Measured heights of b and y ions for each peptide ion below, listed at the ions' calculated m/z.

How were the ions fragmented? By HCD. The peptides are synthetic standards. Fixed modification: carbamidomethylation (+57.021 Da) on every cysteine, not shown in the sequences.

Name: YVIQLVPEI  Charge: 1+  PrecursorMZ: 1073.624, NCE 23
263.14 1 b2
358.20 8 y3
376.22 4 b3
457.27 3 y4
504.28 9 b4
570.35 1 y5
617.37 42 b5
698.41 3 y6
716.43 100 b6
811.49 1 y7
813.49 1 b7
942.53 2 b8

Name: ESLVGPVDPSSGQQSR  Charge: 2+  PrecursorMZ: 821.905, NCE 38
175.12 14 y1
217.08 13 b2
330.17 4 b3
662.32 4 y6
749.35 5 y7
846.41 100 y8
961.43 15 y9
1157.55 4 y11
1214.58 11 y12

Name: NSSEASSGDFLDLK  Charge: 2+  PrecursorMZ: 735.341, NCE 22
147.11 13 y1
202.08 64 b2
260.20 19 y2
289.11 9 b3
375.22 19 y3
418.16 26 b4
488.31 9 y4
489.19 27 b5
526.77 2 y10(2+)
576.23 13 b6
591.29 2 y11(2+)
634.80 22 y12(2+)
663.26 5 b7
678.32 12 y13(2+)
750.40 7 y6
807.42 37 y7
835.31 4 b9
894.46 53 y8
981.49 100 y9
1052.53 87 y10
1095.46 7 b11
1181.57 38 y11
1210.49 7 b12
1268.60 49 y12
1323.57 5 b13

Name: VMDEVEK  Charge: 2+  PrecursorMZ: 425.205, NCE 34
147.11 36 y1
231.12 10 b2
276.16 57 y2
346.14 2 b3
375.22 36 y3
475.19 15 b4
504.27 29 y4
619.29 100 y5
750.33 80 y6

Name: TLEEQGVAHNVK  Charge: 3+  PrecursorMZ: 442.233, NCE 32
147.11 26 y1
215.14 62 b2
246.18 10 y2
249.15 5 y4(2+)
284.66 9 y5(2+)
334.20 4 y6(2+)
344.18 4 b3
360.22 37 y3
362.71 11 y7(2+)
426.74 9 y8(2+)
473.22 2 b4
491.26 9 y9(2+)
497.28 44 y4
555.78 21 y10(2+)
568.32 100 y5
612.32 6 y11(2+)
658.30 3 b6
667.39 15 y6
724.41 72 y7
852.47 10 y8
965.47 2 b9
981.51 5 y9
1110.55 1 y10